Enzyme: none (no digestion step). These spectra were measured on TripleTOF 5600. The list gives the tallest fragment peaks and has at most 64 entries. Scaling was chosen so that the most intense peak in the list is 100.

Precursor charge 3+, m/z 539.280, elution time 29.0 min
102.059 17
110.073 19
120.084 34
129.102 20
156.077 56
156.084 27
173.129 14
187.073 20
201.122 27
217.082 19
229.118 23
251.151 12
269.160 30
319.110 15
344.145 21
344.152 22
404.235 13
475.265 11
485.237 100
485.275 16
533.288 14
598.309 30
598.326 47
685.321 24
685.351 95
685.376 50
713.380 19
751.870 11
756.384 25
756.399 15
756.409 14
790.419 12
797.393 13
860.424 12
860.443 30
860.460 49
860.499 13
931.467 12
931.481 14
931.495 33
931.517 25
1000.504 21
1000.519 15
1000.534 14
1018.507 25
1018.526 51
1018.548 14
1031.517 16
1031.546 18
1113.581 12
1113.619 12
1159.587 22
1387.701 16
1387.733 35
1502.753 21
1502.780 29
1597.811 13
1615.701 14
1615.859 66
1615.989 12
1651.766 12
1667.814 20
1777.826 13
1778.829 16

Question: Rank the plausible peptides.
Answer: LDDLKGAFASLSELH
Assignment confidence: 0.99
Other possibilities: none close

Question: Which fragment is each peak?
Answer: 485.237 y4; 685.351 y6; 156.077 y1; 1018.526 b10; 598.326 y5; 1387.733 y13; 931.495 b9; 860.443 b8; 269.160 y2; 201.122 a2; 756.384 y7; 229.118 b2; 1502.753 y14; 344.145 b3; 1000.504 b10-H2O; 217.082 int SE; 713.380 b7; 110.073 imm H; 1031.517 y10; 533.288 precursor-H2O(3+); 1113.581 b11-H2O; 251.151 y2-H2O; 751.870 y14(2+)

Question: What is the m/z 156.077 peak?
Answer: At m/z 156.077 the ion is y1, which denotes the last residue (H), charge 1+.

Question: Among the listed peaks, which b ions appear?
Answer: b2, b3, b7, b8, b9 and b10.

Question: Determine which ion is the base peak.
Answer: Peak at m/z 485.237, assigned y4: the last 4 residues (SELH), charge 1+.

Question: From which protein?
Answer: Hemoglobin fetal subunit beta (P02081, Bos taurus), residues 77 to 91.